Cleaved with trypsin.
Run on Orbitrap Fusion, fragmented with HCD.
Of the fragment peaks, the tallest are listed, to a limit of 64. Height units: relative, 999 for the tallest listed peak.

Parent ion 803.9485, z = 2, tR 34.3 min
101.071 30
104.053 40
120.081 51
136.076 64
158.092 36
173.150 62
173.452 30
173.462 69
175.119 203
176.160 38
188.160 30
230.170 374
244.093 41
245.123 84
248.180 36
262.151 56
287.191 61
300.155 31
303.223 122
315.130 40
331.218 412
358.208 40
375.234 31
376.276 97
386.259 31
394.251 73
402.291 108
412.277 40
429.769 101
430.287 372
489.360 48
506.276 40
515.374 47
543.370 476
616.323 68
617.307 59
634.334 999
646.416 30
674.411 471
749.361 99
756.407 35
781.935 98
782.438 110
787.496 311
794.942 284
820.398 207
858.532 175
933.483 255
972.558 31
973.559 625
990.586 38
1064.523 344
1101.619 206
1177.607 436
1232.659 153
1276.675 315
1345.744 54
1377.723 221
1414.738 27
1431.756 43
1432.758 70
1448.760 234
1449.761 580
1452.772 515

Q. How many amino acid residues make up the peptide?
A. It contains 12 residues.

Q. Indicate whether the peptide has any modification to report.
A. Yes: a TMT 6/10/11-plex tag on the N-terminus.

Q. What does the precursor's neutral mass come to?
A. 1605.882 Da, where the mass equals 2 times (m/z − 1.00728).

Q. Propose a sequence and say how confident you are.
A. [TMT6plex]-TVLMLADQMISR (prob. 99%)

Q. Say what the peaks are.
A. y1 175.12, y2 262.15, y3 375.23, y4 506.28, y5 634.33, y6 749.36, y7 820.40, y8 933.48, y9 1064.52, y10 1177.61, y11 1276.68, b1 331.22, b2 430.29, b3 543.37, b4 674.41, b5 787.50, b6 858.53, b7 973.56, b8 1101.62, b9 1232.66, b10 1345.74, y1-17 158.09, y2-17 245.12, y3-17 358.21, y5-18 616.32, y5-17 617.31, b2-18 412.28, a1 303.22, a2 402.29, a3 515.37, a4 646.42, p-18^2 794.94, int. DQ 244.09, int. LAD 300.16, int. ADQ 315.13, Imm-Q 101.07, Imm-M 104.05, tag ion 230.17

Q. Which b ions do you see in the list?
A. b1, b2, b3, b4, b5, b6, b7, b8, b9 and b10.

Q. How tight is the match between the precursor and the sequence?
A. The m/z calculates to 803.9465, so the error is +2.4 ppm.